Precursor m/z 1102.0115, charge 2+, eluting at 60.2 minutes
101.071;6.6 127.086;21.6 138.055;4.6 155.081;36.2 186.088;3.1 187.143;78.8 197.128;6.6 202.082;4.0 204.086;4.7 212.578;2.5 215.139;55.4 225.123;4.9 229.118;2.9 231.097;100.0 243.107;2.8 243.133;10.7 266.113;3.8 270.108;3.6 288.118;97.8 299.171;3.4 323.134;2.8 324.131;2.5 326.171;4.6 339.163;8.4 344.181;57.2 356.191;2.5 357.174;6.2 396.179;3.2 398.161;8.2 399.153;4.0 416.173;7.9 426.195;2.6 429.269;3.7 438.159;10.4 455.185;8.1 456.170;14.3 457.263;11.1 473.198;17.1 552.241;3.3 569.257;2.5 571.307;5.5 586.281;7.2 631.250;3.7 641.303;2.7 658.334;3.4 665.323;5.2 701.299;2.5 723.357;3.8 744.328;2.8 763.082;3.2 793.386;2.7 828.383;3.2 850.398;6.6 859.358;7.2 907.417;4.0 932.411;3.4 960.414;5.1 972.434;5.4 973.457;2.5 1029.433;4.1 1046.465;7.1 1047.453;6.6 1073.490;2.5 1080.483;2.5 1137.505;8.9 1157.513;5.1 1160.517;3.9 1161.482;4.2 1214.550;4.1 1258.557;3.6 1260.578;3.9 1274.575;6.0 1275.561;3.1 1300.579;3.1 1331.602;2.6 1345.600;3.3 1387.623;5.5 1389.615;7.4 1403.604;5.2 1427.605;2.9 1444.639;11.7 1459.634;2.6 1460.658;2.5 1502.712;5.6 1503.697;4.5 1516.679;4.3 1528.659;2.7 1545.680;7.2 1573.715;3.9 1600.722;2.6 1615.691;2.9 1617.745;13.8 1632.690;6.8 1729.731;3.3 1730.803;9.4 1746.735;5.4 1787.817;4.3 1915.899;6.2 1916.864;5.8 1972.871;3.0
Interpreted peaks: 231.097 is y2 +PD; 288.118 is y3 +G; 416.173 is y4 +Q; 473.198 is y5 +G; 586.281 is y6 +L; 701.299 is y7 +D; 1080.483 is y10 +HEL; 1137.505 is y11 +G; 569.257 is y11²⁺; 1300.579 is y12 +Y; 1387.623 is y13 +S; 1444.639 is y14 +G; 1545.680 is y15 +T; 1632.690 is y16 +S; 1746.735 is y17 +N; 215.139 is b2 +TI; 344.181 is b3 +E; 457.263 is b4 +L; 571.307 is b5 +N; 658.334 is b6 +S; 1260.578 is b12; 1389.615 is b13 +E; 1502.712 is b14 +L; 1617.745 is b15 +D; 1730.803 is b16 +L; 1787.817 is b17 +G; 1915.899 is b18 +Q; 1972.871 is b19 +G; 270.108 is y3-H2O; 398.161 is y4-H2O; 399.153 is y4-NH3; 455.185 is y5-H2O; 456.170 is y5-NH3; 1427.605 is y14-NH3; 1528.659 is y15-NH3; 1615.691 is y16-NH3; 1729.731 is y17-NH3; 197.128 is b2-H2O; 326.171 is b3-H2O; 641.303 is b6-NH3; 1600.722 is b15-NH3; 187.143 is a2; 429.269 is a4; 127.086 is int GP-CO; 155.081 is int GP; 186.088 is int GQ; 202.082 is int NS; 225.123 is int IE-H2O; 229.118 is int LD; 243.107 is int GQG; 243.133 is int IE; 299.171 is int LGQ; 324.131 is int GHE; 339.163 is int ELN-H2O; 356.191 is int LGQG; 357.174 is int ELN; 101.071 is immonium Q; 1503.697 is b14 M+1
Best candidate: TIELNSTGSYGHELDLGQGPD (0.99)
Formula: C93H143N25O37 | Explained intensity: 81% | Cleavages seen: 18 of 20 | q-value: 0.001 | Protein's organism: Mus musculus | Cleavage: one end was not made by the enzyme

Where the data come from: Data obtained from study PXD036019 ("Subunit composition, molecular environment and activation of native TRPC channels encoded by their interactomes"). The study's record names Mus musculus and Rattus norvegicus. Experimental condition: material: brain plasma membrane-enriched fraction; genotype: TRPC1 knockout; treatment: affinity purification with anti-TRPC1 antibodies (1A+1B); extract: solubilised in ComplexioLyte CL-91. The protease here was trypsin.